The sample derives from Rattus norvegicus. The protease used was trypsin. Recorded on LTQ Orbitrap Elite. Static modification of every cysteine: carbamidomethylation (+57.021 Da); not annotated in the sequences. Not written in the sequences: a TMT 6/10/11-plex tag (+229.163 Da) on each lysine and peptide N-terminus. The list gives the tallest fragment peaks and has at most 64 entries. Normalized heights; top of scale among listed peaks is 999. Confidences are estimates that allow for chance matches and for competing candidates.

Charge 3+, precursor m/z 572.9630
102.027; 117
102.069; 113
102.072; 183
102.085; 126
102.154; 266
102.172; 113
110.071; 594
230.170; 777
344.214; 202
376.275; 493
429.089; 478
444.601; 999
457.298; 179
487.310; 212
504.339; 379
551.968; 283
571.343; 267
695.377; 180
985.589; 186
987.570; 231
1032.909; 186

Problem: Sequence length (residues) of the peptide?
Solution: Number of residues: 10.

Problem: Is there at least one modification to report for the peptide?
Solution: Yes. Modification(s): oxidation on M4.

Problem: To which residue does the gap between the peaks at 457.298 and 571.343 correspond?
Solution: Gap of 114.045 observed, consistent with residue mass 114.043 for asparagine (N).

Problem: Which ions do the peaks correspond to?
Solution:
- imm. H, 110.071
- whole tag, 230.170
- b(1)+, 344.214
- y(1)+, 376.275
- b(2)+, 457.298
- y(2)-NH3+, 487.310
- y(2)+, 504.339
- b(3)+, 571.343

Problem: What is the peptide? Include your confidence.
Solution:
1. NLNM(ox)ENDHQK | firm, 99%

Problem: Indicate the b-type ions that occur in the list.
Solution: b1, b2 and b3.